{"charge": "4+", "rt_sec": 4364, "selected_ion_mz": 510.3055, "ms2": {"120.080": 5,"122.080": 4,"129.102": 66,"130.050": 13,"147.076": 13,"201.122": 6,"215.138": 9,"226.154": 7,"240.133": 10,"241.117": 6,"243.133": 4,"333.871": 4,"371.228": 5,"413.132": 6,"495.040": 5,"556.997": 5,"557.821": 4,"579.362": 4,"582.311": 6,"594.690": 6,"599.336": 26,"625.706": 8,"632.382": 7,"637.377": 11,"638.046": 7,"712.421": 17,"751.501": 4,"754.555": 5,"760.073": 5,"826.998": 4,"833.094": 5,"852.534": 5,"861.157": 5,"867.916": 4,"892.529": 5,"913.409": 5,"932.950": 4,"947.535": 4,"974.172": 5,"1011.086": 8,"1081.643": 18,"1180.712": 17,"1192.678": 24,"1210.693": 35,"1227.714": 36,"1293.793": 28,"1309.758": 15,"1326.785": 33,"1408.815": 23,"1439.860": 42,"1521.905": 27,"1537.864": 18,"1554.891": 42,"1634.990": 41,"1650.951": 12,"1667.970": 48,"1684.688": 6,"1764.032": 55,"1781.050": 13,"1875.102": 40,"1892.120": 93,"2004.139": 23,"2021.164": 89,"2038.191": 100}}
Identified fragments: 147.076 [y1 +Q], 333.871 [y8^3], 557.821 [y9^2 +D], 1227.714 [y10 +L], 1326.785 [y11 +V], 1439.860 [y12 +L], 1554.891 [y13 +D], 1667.970 [y14 +I], 1781.050 [y15 +I], 637.377 [y16^3 +E], 371.228 [b3 +KEI], 599.336 [b5 +ID], 712.421 [b6 +L], 1892.120 [b16], 130.050 [y1-NH3], 1210.693 [y10-NH3], 1309.758 [y11-NH3], 1537.864 [y13-NH3], 1650.951 [y14-NH3], 1764.032 [y15-NH3], 240.133 [b2-H2O], 241.117 [b2-NH3], 582.311 [b5-NH3], 1875.102 [b16-NH3], 2038.191 [prec], 215.138 [int EI-CO], 243.133 [int EI]
Best candidate: KEIIDLVLDRIRKLADQ
Estimated confidence: 50%
Alternative assignments: KELIDLVLDRIRKLADQ - 50%
Observed mass: 2037.193 Da

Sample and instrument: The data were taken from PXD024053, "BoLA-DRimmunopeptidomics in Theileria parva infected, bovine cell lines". In terms of species, the sample is from Bos taurus. Data were acquired on peptides that had not been treated with a protease.